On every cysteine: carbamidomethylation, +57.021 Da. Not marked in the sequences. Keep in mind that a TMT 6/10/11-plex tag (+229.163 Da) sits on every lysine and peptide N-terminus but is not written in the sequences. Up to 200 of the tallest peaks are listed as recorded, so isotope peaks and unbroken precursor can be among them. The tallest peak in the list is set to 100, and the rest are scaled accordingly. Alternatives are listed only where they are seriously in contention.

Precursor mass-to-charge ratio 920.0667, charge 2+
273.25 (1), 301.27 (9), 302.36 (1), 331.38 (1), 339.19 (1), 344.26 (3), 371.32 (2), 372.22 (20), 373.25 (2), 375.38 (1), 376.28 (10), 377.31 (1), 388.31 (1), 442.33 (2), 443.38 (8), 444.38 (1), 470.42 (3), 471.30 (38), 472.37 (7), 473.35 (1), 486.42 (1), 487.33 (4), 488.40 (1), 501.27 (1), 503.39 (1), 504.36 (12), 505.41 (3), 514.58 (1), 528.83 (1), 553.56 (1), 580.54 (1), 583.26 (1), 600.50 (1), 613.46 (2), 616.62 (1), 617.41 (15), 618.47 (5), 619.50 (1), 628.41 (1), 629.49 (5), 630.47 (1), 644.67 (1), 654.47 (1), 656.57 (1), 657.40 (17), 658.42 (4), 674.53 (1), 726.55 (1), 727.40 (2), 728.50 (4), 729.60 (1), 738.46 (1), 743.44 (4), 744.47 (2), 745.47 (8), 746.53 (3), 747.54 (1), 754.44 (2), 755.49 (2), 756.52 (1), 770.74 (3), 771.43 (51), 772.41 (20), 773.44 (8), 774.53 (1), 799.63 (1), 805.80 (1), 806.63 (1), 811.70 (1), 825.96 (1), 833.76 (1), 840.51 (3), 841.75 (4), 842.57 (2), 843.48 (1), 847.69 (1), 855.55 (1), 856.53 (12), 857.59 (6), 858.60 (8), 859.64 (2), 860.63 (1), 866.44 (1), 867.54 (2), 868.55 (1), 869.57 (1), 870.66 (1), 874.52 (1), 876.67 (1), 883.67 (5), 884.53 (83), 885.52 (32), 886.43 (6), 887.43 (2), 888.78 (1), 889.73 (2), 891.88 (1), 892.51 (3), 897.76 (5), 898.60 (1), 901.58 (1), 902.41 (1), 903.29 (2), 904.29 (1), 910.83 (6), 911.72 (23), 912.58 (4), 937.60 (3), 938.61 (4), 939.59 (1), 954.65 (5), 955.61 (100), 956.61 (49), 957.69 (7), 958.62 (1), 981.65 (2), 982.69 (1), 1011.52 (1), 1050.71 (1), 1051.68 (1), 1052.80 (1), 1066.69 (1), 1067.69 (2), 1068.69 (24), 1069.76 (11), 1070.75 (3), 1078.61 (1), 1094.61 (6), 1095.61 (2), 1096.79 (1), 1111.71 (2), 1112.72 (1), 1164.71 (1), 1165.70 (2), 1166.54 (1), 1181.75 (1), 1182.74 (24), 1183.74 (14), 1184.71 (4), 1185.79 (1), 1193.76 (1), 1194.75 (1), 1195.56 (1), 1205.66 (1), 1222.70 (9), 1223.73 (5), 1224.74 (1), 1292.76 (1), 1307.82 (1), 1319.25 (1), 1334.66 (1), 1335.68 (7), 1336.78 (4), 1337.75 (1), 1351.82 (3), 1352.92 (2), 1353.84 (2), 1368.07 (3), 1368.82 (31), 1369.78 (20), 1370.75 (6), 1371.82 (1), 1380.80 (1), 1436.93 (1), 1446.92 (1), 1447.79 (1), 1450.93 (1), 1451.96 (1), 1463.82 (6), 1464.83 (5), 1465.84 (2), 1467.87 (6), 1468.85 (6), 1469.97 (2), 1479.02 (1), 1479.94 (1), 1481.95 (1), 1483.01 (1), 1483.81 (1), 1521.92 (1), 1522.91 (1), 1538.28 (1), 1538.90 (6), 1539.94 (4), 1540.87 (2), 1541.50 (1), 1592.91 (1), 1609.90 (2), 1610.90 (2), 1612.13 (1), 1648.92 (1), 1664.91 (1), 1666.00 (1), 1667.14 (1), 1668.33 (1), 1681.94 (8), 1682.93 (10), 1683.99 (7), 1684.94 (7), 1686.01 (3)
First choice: AAVWNLPLQLQK (confidence 99%)
Modifications: only the fixed ones
Elemental formula: C81[13C]8H145N19[15N]2O20
Mass error: +0.3 ppm
Explained intensity: 57%
Cleavages seen: 9 of 11
Protein: Methylase involved in ubiquinone/menaquinone biosynthesis-like (Synpcc7942_0046, Q31S91)
Precursor neutral mass: 1838.119 Da
Order not shown by the fragments: P7-L8, L10-Q11
Peak labels: [(955.61, "y6"), (884.53, "b6"), (771.43, "b5"), (956.61, "y6 iso1"), (471.30, "b3"), (885.52, "b6 iso1"), (1368.82, "y9"), (1068.69, "y7"), (1182.74, "y8"), (657.40, "b4"), (617.41, "y3"), (1183.74, "y8 iso1"), (376.28, "y1"), (1222.70, "b9"), (745.47, "y4"), (1467.87, "y10"), (1094.61, "b8"), (1468.85, "y10 iso1"), (1463.82, "b11"), (1538.90, "y11"), (1223.73, "b9 iso1"), (1464.83, "b11 iso1"), (743.44, "a5"), (938.61, "y6-NH3"), (344.26, "a2"), (1351.82, "y9-NH3"), (1095.61, "b8 iso1"), (1465.84, "b11 iso2"), (1165.70, "y8-NH3"), (1224.74, "b9 iso2"), (1205.66, "b9-NH3"), (1522.91, "y11-NH3 iso1"), (1051.68, "y7-NH3"), (1521.92, "y11-NH3")]

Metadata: Sampled organism(s): Synechococcus elongatus PCC 7942 = FACHB-805. The sample: strain: PCC 7942; time: dusk; extract: soluble supernatant fraction. The enzyme used for digestion was trypsin. The fragmentation method was CID, and the measurements were made on Orbitrap Fusion Lumos.